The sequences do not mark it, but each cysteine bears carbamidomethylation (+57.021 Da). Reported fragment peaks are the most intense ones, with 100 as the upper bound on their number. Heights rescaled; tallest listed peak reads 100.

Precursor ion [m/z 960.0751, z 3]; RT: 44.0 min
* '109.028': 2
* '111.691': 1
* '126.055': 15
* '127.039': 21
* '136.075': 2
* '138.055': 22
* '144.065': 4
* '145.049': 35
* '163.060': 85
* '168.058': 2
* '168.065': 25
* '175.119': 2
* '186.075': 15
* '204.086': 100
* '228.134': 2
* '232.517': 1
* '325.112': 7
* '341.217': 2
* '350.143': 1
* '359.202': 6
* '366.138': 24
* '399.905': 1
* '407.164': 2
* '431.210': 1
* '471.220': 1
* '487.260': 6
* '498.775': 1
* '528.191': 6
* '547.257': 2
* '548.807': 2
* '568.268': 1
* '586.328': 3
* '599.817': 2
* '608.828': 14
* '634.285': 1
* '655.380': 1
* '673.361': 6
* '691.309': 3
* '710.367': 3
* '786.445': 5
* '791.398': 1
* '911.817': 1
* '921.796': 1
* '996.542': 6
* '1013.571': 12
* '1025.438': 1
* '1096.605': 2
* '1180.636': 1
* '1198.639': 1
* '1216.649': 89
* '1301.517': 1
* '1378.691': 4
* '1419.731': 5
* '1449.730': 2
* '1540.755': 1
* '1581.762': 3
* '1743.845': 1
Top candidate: LN[Glycan:HexNAc2Hex9]ISVQPSR
Probability correct: 0.90
Mods: an N-glycan of composition HexNAc2Hex9 on N2
Elemental formula: C113H192N16O69
Error: +1.0 ppm
Explained intensity: 62%
Species: Stylophora pistillata
Precursor neutral mass: 2877.203 Da
Order not shown by the fragments: L1-N2, P7-S8
Annotated peaks: [(138.055, "HexNAc fragment"), (144.065, "HexNAc fragment"), (168.065, "HexNAc-2H2O"), (175.119, "y1+"), (186.075, "HexNAc-H2O"), (204.086, "HexNAc"), (228.134, "b2+"), (341.217, "b3+"), (359.202, "y3+"), (366.138, "HexHexNAc"), (487.260, "y4+"), (528.191, "Hex2HexNAc"), (586.328, "y5+"), (608.828, "Y1++"), (655.380, "b6+"), (673.361, "y6+"), (710.367, "Y2++"), (786.445, "y7+"), (791.398, "Y3++"), (1013.571, "Y0+"), (1216.649, "Y1+"), (1419.731, "Y2+"), (1743.845, "Y4+")]

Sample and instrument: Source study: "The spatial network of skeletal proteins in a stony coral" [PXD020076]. The sample derives from Stylophora pistillata. The proteins had been digested by trypsin. Data acquired on Q Exactive HF.